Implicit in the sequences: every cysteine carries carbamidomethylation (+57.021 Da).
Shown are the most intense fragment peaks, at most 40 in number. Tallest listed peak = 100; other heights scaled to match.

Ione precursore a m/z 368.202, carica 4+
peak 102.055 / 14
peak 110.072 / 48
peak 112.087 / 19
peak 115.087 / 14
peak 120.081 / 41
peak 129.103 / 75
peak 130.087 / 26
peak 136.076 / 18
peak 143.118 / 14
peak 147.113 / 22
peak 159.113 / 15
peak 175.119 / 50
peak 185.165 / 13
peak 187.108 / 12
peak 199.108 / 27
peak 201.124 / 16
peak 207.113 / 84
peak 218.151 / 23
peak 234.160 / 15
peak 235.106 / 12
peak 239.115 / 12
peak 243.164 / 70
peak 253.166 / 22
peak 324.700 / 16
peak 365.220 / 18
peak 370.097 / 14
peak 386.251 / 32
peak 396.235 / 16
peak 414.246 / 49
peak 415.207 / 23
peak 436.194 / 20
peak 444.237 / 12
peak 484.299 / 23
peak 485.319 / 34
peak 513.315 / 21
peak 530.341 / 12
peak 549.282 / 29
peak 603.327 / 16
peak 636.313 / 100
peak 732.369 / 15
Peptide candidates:
- LRGSVQPEHTFAK [near certain]
Mods: none
Calculated monoisotopic mass: 1468.7787 Da
Share of listed intensity explained: 46%
Cleavages seen: 7 of 12
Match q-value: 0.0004
Measured neutral mass: 1468.779 Da
Order taken from the database: L1-S4, Q6-P7, H9-T10
Peak identities: 147.113 -> y1, 218.151 -> y2, 365.220 -> y3, 603.327 -> y5, 732.369 -> y6, 414.246 -> b4, 513.315 -> b5, 129.103 -> y1-H2O, 130.087 -> y1-NH3, 201.124 -> y2-NH3, 253.166 -> b2-NH3, 396.235 -> b4-H2O, 386.251 -> a4, 485.319 -> a5, 102.055 -> immonium E, 110.072 -> immonium H, 112.087 -> immonium R-NH3, 120.081 -> immonium F

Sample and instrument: The digestion used trypsin. Note that the data were acquired on Q Exactive HF with HCD fragmentation.